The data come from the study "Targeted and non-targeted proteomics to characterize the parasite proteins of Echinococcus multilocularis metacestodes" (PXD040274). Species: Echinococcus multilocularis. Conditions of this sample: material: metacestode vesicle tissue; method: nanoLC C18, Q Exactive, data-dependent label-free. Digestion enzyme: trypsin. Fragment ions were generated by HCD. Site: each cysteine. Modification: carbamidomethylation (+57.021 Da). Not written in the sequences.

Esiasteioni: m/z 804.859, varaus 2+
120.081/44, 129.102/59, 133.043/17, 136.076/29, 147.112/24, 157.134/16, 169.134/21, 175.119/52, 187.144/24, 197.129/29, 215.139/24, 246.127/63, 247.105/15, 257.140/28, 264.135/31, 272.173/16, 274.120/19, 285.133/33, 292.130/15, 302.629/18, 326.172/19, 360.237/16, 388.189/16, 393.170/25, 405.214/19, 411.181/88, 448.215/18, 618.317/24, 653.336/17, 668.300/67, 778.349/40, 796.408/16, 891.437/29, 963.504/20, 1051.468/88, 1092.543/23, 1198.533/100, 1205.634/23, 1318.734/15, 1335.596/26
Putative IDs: {"CLHFCICGLGSER": "99%"}
Modified residues: only the fixed ones; Elemental formula: C66H105N21O20S3; Theoretical neutral mass: 1607.7007 Da; Cleavages seen: 8 of 12; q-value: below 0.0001; From protein: Armadillo type fold (EmuJ_000222600, A0A087W110); Location: 189-201
Explained peaks: [(175.119, "y1"), (448.215, "y4"), (618.317, "y6"), (778.349, "y7"), (891.437, "y8"), (1051.468, "y9"), (1198.533, "y10"), (1335.596, "y11"), (668.300, "y11 2+"), (274.120, "b2"), (411.181, "b3"), (393.170, "b3-H2O"), (133.043, "a1"), (246.127, "a2"), (257.140, "int. HF-CO"), (285.133, "int. HF"), (120.081, "imm(F)")]